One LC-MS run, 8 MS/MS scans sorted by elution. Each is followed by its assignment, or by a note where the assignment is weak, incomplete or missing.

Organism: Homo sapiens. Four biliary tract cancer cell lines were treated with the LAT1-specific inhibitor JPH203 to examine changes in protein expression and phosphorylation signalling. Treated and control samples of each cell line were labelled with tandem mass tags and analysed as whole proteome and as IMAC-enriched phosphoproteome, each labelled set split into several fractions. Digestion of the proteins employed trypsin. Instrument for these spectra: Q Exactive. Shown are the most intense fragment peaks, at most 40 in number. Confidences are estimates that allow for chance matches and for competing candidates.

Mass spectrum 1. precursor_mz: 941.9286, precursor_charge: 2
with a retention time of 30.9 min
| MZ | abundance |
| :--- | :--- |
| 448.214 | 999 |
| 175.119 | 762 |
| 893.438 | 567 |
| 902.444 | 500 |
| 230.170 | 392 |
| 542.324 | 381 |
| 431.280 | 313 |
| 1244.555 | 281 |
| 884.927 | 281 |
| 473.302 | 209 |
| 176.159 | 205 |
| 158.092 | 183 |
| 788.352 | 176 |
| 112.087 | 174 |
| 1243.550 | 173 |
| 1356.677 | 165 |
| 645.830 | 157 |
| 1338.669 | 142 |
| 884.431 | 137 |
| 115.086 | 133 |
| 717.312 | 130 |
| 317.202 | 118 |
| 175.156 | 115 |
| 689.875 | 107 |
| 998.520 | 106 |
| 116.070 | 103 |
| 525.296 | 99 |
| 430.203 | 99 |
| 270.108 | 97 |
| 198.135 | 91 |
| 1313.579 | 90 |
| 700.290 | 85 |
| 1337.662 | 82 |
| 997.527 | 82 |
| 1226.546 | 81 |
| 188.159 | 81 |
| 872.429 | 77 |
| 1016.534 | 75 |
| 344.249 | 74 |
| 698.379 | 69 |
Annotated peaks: imm(R-NH3) = 112.087 | y1-NH3 = 158.092 | y1 = 175.119 | intact tag = 230.170 | int PGD = 270.108 | b1 = 317.202 | y4-H2O = 430.203 | y4 = 448.214 | b2 = 473.302 | b3-H3PO4 = 542.324 | y7-NH3 = 700.290 | y7 = 717.312 | y8 = 788.352 | b8-H3PO4 = 997.527 | y13 = 1243.550 | b12-H3PO4 = 1337.662
Proposed peptide: (+229.16)-SRS(+79.97)PASAEAPGDSGER
Match probability: 0.90
Other possibilities: none found
Precursor mass error: +0.3 ppm | Share of listed intensity explained: 51% | Bond coverage: 7 of 15 | Source protein: Zinc finger protein 511 (ZNF511, Q8NB15) | Location: 183-198 | Taxon: Homo sapiens

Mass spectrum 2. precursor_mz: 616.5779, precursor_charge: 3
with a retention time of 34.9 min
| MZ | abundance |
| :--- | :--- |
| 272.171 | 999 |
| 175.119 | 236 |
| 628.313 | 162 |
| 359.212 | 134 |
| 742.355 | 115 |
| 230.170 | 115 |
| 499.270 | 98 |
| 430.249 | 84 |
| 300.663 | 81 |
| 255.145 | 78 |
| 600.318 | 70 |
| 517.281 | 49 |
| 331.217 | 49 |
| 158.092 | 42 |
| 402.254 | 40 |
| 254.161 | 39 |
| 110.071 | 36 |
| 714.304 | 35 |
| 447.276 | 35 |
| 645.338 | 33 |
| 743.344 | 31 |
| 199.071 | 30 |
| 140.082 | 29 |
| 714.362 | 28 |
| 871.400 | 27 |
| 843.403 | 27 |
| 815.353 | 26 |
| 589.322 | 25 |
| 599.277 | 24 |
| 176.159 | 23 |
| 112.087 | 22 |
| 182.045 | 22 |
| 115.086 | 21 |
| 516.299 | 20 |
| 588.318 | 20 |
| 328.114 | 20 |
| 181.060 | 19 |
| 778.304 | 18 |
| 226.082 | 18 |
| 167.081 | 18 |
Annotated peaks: imm(R-NH3) = 112.087 | y1-NH3 = 158.092 | y1 = 175.119 | intact tag = 230.170 | y2-H2O = 254.161 | y2-NH3 = 255.145 | y2 = 272.171 | a1 = 331.217 | b1 = 359.212 | a2 = 402.254 | b2 = 430.249 | b3-H2O = 499.270 | b3 = 517.281 | y5-CH4SO = 599.277 | b4-H2O = 628.313 | y6-CH4SO = 714.304 | b5-H2O = 742.355 | b5-NH3 = 743.344 | y6 = 778.304 | b6-H2O = 871.400
Proposed peptide: (+229.16)-EASENET(+79.97)DM(+15.99)EDPR
Match probability: 0.75
Other possibilities: (+229.16)-EAS(+79.97)ENETDM(+15.99)EDPR (confidence 0.25)
Same sequence; the site is what is uncertain.
Source protein: Nesprin-2 (SYNE2, Q8WXH0) | Location: 6359-6371 | Taxon: Homo sapiens

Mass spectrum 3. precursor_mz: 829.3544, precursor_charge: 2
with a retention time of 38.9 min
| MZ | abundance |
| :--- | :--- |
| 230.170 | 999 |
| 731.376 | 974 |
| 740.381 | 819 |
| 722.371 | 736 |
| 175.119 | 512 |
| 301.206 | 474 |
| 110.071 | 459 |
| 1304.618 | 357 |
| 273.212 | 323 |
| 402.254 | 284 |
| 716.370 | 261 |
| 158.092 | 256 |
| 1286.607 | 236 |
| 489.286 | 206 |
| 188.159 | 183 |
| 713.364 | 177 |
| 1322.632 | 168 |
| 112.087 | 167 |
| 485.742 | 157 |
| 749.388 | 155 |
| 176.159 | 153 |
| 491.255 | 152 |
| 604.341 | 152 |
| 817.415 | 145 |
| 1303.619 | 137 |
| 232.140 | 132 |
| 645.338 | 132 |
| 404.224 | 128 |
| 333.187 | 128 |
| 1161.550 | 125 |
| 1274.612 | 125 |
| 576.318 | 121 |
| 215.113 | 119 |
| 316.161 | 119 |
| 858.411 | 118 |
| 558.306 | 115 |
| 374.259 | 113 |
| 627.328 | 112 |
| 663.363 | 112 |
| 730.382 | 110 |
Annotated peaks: imm(R-NH3) = 112.087 | y1-NH3 = 158.092 | y1 = 175.119 | y2-NH3 = 215.113 | intact tag = 230.170 | y2 = 232.140 | a1 = 273.212 | b1 = 301.206 | y3-NH3 = 316.161 | y3 = 333.187 | a2 = 374.259 | b2 = 402.254 | y4 = 404.224 | b3 = 489.286 | y5 = 491.255 | b4-H2O = 558.306 | b4 = 576.318 | y6 = 604.341 | b5-H3PO4 = 645.338 | y8-H3PO4 = 730.382 | y9-H3PO4 = 817.415
Proposed peptide: (+229.16)-ATSSS(+79.97)SGS(+79.97)LSATGR
Match probability: 0.80
Other possibilities: (+229.16)-ATSSS(+79.97)S(+79.97)GSLSATGR (confidence 0.10)
Same sequence; the site is what is uncertain.
Source protein: Lamin-B2 (LMNB2, Q03252) | Location: 417-430 | Taxon: Homo sapiens

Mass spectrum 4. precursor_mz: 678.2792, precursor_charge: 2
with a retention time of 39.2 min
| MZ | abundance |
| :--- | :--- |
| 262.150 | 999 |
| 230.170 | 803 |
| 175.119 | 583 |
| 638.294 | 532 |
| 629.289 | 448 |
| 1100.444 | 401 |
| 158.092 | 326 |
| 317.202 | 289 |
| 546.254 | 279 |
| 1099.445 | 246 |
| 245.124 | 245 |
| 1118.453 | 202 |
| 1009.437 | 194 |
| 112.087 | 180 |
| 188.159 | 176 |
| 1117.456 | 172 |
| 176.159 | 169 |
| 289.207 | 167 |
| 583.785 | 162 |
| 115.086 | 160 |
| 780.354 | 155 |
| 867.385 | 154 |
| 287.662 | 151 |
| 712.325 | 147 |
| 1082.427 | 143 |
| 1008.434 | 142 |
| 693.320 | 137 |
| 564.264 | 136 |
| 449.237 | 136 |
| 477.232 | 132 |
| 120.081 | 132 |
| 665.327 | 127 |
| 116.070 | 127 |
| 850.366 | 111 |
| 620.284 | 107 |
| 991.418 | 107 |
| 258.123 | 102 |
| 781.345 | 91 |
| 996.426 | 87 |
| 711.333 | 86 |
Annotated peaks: imm(R-NH3) = 112.087 | imm(F) = 120.081 | y1-NH3 = 158.092 | y1 = 175.119 | intact tag = 230.170 | y2-NH3 = 245.124 | y2 = 262.150 | a1 = 289.207 | b1 = 317.202 | a2 = 449.237 | b2 = 477.232 | b3-H2O = 546.254 | b3 = 564.264 | precursor-H3PO4++ = 629.289 | b4-H2O = 693.320 | b4 = 711.333 | b5-H3PO4 = 780.354 | y7-H3PO4 = 781.345 | b6-H3PO4 = 867.385 | b7-H3PO4 = 996.426
Proposed peptide: (+229.16)-SC(+57.02)SFS(+79.97)SESR
Match probability: 0.70
Other possibilities: (+229.16)-SC(+57.02)SFSS(+79.97)ESR (confidence 0.20); (+229.16)-SC(+57.02)S(+79.97)FSSESR (confidence 0.10)
Same sequence; the site is what is uncertain.
Source protein: DENN domain-containing protein 4C (DENND4C, Q5VZ89) | Location: 1044-1052 | Taxon: Homo sapiens

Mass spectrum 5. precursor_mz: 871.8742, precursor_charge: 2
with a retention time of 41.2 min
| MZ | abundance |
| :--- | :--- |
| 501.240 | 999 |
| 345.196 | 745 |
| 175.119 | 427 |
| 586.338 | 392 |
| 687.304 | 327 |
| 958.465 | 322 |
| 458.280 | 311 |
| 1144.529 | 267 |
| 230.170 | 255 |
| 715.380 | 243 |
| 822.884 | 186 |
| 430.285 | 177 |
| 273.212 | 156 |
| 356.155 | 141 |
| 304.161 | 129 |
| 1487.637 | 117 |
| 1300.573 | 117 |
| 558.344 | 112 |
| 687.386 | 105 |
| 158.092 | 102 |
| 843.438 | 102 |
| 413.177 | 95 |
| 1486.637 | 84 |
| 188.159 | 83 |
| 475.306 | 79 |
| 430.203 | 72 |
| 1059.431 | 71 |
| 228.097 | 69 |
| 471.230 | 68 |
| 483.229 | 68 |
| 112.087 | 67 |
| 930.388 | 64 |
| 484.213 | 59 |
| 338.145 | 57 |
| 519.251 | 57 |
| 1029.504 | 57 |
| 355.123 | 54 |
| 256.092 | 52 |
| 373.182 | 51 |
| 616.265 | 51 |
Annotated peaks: imm(R-NH3) = 112.087 | y1-NH3 = 158.092 | y1 = 175.119 | intact tag = 230.170 | y2 = 304.161 | b1 = 345.196 | y3-H3PO4 = 373.182 | y4-H3PO4 = 430.203 | a2 = 430.285 | b2 = 458.280 | y5-H3PO4 = 501.240 | a3 = 558.344 | b3 = 586.338 | y6-H3PO4 = 616.265 | y7-H3PO4 = 687.304 | a4 = 687.386 | b4 = 715.380 | precursor-H3PO4++ = 822.884 | b5 = 843.438 | y9-H3PO4 = 930.388 | b6 = 958.465 | b7 = 1029.504 | y10-H3PO4 = 1059.431 | b8 = 1144.529 | y12-H3PO4 = 1300.573
Proposed peptide: (+229.16)-DLQEQDADAGS(+79.97)ER
Match probability: 0.99
Other possibilities: none found
Precursor mass error: -1.2 ppm | Share of listed intensity explained: 82% | Bond coverage: 10 of 12 | Source protein: Putative ATP-dependent RNA helicase DHX57 (DHX57, Q6P158) | Location: 117-129 | Taxon: Homo sapiens

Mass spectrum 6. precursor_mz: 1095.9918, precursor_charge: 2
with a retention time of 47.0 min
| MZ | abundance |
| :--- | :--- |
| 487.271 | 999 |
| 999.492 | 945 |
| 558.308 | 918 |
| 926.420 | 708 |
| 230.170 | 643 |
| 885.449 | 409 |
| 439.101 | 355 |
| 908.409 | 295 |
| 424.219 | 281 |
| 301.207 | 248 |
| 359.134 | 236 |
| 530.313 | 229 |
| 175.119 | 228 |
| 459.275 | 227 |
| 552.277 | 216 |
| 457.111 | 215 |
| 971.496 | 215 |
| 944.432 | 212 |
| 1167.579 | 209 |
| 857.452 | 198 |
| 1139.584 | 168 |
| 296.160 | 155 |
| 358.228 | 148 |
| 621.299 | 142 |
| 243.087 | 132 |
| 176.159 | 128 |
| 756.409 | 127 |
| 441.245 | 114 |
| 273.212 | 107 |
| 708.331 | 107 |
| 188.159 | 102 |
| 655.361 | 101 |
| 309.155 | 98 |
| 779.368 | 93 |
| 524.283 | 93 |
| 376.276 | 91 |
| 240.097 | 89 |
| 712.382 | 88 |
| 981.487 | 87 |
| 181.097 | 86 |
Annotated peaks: intact tag = 230.170 | a1 = 273.212 | int PPT = 296.160 | b1 = 301.207 | b2 = 358.228 | int PPTQ = 424.219 | a3 = 459.275 | b3 = 487.271 | a4 = 530.313 | int PPTQQ = 552.277 | b4 = 558.308 | b5 = 655.361 | b6 = 756.409 | a7 = 857.452 | b7 = 885.449 | y9-H3PO4 = 926.420 | a8 = 971.496 | b8-H2O = 981.487 | b8 = 999.492 | a10 = 1139.584 | b10 = 1167.579
Proposed peptide: (+229.16)-AGEAPTENPAPPTQQS(+79.97)SAE
Match probability: 0.45
Other possibilities: (+229.16)-AGEAPTENPAPPTQQSS(+79.97)AE (confidence 0.40); (+229.16)-AGEAPTENPAPPT(+79.97)QQSSAE (confidence 0.15)
Same sequence; the site is what is uncertain.
Source protein: Y-box-binding protein 3 (YBX3, P16989) | Location: 354-372 | Taxon: Homo sapiens

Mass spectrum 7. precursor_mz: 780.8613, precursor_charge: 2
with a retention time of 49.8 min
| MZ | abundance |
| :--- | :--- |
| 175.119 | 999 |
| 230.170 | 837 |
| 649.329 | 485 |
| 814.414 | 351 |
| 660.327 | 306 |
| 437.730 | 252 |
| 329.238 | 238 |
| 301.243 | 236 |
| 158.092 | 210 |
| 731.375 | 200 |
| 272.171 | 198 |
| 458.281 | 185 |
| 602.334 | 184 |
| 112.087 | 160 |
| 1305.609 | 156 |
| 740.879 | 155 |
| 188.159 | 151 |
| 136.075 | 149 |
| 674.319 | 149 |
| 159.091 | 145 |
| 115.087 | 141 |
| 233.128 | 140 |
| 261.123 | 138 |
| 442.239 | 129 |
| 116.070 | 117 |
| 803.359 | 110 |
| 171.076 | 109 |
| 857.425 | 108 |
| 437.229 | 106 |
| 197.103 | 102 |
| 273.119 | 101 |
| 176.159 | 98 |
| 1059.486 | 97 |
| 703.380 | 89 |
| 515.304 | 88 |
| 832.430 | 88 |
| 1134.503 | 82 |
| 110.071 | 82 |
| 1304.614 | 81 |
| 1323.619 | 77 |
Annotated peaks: imm(R-NH3) = 112.087 | imm(Y) = 136.075 | y1-NH3 = 158.092 | y1 = 175.119 | intact tag = 230.170 | int PY-CO = 233.128 | int PY = 261.123 | y2-NH3 = 273.119 | a1 = 301.243 | b1 = 329.238 | b2 = 458.281 | b3 = 515.304 | b4 = 602.334 | y5 = 649.329 | a5 = 703.380 | b5 = 731.375 | b6-H3PO4 = 814.414 | y10-H3PO4 = 1134.503
Proposed peptide: (+229.16)-VEGSET(+79.97)PYVDR
Match probability: 0.99
Other possibilities: none found
Precursor mass error: +0.6 ppm | Share of listed intensity explained: 62% | Bond coverage: 7 of 10 | Source protein: Splicing factor ESS-2 homolog (ESS2, Q96DF8) | Location: 328-338 | Taxon: Homo sapiens

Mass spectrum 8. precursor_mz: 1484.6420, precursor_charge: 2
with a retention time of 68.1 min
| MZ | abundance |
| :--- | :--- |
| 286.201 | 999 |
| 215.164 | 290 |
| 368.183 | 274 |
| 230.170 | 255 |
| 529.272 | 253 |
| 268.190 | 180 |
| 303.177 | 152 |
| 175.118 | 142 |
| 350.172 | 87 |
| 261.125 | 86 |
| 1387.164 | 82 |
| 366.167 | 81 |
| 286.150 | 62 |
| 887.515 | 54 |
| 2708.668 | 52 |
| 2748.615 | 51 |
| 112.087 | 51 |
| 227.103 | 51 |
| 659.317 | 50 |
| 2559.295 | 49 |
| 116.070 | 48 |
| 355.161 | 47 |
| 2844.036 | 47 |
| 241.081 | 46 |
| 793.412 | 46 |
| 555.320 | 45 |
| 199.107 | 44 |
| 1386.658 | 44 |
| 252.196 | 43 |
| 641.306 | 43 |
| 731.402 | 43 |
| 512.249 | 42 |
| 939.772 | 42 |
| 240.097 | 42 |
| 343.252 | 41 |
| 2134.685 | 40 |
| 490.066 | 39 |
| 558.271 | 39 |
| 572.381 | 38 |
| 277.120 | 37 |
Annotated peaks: imm(R-NH3) = 112.087 | y1 = 175.118 | intact tag = 230.170 | y2-NH3 = 286.150 | y2 = 303.177 | b1 = 343.252 | y4-NH3 = 512.249 | y4 = 529.272 | b6 = 887.515
Proposed peptide: (+229.16)-LESTARPS(+79.97)ESS(+79.97)EEFLEEEPEQR
Match probability: 0.30
Other possibilities: (+229.16)-LESTARPS(+79.97)ES(+79.97)SEEFLEEEPEQR (confidence 0.30); (+229.16)-LESTARPSES(+79.97)S(+79.97)EEFLEEEPEQR (confidence 0.25)
Same sequence; the site is what is uncertain.
Source protein: Soluble lamin-associated protein of 75 kDa (FAM169A, Q9Y6X4) | Location: 369-390 | Taxon: Homo sapiens